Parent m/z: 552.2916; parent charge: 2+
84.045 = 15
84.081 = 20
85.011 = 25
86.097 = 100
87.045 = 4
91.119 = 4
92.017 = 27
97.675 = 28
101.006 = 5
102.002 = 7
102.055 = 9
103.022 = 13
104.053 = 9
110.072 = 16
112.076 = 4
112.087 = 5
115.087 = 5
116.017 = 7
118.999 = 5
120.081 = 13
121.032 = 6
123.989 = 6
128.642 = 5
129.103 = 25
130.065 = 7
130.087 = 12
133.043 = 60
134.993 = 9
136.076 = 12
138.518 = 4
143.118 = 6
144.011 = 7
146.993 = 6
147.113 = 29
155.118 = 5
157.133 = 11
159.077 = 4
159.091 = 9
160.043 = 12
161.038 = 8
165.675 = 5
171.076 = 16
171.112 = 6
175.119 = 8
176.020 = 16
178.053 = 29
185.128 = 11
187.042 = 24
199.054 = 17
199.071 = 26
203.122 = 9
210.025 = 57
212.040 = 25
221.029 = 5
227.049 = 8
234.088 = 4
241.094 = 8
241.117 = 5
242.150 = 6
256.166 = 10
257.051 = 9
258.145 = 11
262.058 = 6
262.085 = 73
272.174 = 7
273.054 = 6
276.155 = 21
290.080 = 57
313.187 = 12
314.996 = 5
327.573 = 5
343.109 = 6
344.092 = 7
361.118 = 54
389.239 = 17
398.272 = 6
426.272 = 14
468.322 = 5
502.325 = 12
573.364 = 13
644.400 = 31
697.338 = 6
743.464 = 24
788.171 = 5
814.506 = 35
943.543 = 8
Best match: C[+57.0215]EAVAALLEK (almost certain)
Modifications: carbamidomethylation on C1; Chemical formula: C47H82N12O16S; Theoretical neutral mass: 1102.5692 Da; Precursor error: -0.5 ppm; Intensity explained: 53%; Taxon: Leishmania tarentolae; Observed mass: 1102.569 Da; Residues the ladder does not order: none
Peaks accounted for: immonium E-H2O at 84.045; immonium K-NH3 at 84.081; immonium L/I at 86.097; immonium E at 102.055; y1-H2O at 129.103; y1-NH3 at 130.087; a1 at 133.043; internal-AV-CO at 143.118; y1 at 147.113; internal-AL-CO at 157.133; internal-AV at 171.112; internal-AL at 185.128; internal-AVA at 242.150; internal-AAL at 256.166; y2-H2O at 258.145; a2 at 262.085; y2 at 276.155; b2 at 290.080; internal-AVAA at 313.187; b3-H2O at 343.109; b3 at 361.118; y3 at 389.239; y4 at 502.325; y5 at 573.364; y6 at 644.400; b7-H2O at 697.338; y7 at 743.464; y8 at 814.506; y9 at 943.543

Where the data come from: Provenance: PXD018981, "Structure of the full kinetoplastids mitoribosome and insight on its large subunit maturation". Organisms in this study: Leishmania tarentolae and Trypanosoma cruzi cruzi. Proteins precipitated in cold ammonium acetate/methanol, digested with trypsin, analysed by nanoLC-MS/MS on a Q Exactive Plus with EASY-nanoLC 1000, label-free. Enzymatic digestion was performed using trypsin. Frag. method: HCD.